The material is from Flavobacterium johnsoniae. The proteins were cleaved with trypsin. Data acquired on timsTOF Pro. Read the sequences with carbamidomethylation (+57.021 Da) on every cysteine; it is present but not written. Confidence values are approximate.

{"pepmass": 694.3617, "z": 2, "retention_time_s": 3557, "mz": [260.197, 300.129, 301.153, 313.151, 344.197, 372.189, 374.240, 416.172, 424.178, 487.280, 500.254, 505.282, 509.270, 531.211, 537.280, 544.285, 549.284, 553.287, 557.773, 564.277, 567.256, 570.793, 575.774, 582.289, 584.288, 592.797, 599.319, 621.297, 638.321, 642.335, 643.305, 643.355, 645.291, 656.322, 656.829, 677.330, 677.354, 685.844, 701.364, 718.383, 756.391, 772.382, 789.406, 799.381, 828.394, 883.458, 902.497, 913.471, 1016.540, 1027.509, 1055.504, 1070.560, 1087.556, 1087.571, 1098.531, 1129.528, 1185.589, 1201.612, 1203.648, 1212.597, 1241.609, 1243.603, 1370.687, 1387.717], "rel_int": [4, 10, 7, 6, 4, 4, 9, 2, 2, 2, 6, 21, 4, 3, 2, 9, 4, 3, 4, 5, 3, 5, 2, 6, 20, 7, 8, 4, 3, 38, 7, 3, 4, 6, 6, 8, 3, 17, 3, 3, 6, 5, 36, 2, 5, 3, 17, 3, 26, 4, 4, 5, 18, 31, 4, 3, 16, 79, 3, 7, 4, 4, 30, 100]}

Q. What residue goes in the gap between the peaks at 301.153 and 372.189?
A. Spacing 71.036 -> alanine (A), residue mass 71.037.

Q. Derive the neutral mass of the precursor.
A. Evaluating 2 × (m/z − 1.00728) gives 1386.709 Da.

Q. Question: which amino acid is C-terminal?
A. Lysine (K)

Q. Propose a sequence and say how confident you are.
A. SVNANLFHMNLK
Est. probability: 99%
Alternatives: none found

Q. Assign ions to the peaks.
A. 260.20 -> y2, 374.24 -> y3, 505.28 -> y4, 642.34 -> y5, 789.41 -> y6, 902.50 -> y7, 1016.54 -> y8, 1087.57 -> y9, 544.29 -> y9^2+, 1201.61 -> y10, 301.15 -> b3, 372.19 -> b4, 599.32 -> b6, 883.46 -> b8, 1241.61 -> b11, 621.30 -> b11^2+, 772.38 -> y6-NH3, 500.25 -> y8-NH3^2+, 1070.56 -> y9-NH3, 592.80 -> y10-NH3^2+, 582.29 -> b6-NH3, 685.84 -> precursor-NH3^2+, 1387.72 -> precursor, 300.13 -> int(NAN), 416.17 -> int(FHM)

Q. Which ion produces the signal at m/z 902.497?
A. Identity of m/z 902.497: y7 - the last 7 residues (LFHMNLK), charge 1+.